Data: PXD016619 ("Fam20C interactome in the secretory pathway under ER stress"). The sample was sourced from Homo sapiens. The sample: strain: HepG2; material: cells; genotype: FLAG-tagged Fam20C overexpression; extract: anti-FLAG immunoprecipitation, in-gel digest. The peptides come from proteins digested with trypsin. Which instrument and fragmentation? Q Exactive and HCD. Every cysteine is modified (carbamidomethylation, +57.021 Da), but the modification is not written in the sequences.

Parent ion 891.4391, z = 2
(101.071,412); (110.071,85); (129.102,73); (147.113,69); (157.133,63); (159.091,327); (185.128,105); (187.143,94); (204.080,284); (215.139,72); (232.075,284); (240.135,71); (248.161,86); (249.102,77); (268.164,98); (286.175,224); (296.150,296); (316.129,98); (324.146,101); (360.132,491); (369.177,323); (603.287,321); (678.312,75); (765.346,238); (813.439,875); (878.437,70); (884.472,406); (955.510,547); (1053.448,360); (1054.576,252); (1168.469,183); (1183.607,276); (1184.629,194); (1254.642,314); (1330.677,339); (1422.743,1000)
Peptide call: CAQPAAEVAAPGWAQVR
How sure: 99%
PTMs: only the fixed ones
Calculated mass: 1780.8679 Da
Intensity explained: 60%
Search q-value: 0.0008
Source protein: Extracellular serine/threonine protein kinase FAM20C (FAM20C, Q8IXL6)
Position in protein: 48-64
Organism: Homo sapiens
Precursor neutral mass: 1780.864 Da
Order taken from the database: C1-A2, P4-A6, P11-R17
Ions assigned:
* 813.439 = y(7)
* 884.472 = y(8)
* 955.510 = y(9)
* 1054.576 = y(10)
* 1183.607 = y(11)
* 1422.743 = y(14)
* 232.075 = b(2)
* 360.132 = b(3)
* 204.080 = a(2)
* 240.135 = PAA internal
* 369.177 = PAAE internal
* 101.071 = imm(Q)
* 159.091 = imm(W)